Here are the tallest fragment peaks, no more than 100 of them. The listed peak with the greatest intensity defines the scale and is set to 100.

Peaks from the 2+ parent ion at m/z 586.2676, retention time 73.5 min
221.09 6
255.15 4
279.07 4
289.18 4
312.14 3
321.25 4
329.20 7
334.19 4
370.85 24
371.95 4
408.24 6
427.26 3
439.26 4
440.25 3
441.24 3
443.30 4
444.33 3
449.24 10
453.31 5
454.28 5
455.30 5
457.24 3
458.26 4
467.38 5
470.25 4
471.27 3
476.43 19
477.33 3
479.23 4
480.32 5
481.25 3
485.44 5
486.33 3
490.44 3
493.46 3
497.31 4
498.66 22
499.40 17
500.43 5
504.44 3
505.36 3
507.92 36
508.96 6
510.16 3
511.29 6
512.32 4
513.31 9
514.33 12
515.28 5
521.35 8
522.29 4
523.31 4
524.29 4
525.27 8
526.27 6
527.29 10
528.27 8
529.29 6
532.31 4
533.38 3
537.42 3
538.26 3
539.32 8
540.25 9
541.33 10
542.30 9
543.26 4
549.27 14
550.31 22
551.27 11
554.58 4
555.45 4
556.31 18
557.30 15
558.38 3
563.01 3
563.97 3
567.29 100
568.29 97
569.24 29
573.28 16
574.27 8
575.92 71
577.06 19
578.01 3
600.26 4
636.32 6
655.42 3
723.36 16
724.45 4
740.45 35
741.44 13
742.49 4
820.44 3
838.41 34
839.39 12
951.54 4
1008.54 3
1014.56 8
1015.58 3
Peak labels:
m/z 838.41: y7
m/z 476.43: y8^2+
m/z 723.36: y6
m/z 839.39: y7 isotope
m/z 449.24: b4
m/z 521.35: y4
m/z 636.32: y5
m/z 408.24: y3
m/z 221.09: b2
m/z 334.19: b3
m/z 951.54: y8
m/z 321.25: y2
m/z 724.45: y6 isotope
m/z 1008.54: y9
m/z 820.44: y7-H2O
Candidates:
1. YGLDSDLSC(+71.04)K 0.40
2. something else 0.60
Precursor neutral mass: 1170.521 Da

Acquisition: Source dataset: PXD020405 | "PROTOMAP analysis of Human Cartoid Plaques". The sample derives from Homo sapiens. Peptides were produced with trypsin as the protease. The fragments were produced by CID. MS2 resolution: low (0.5 m/z tolerance).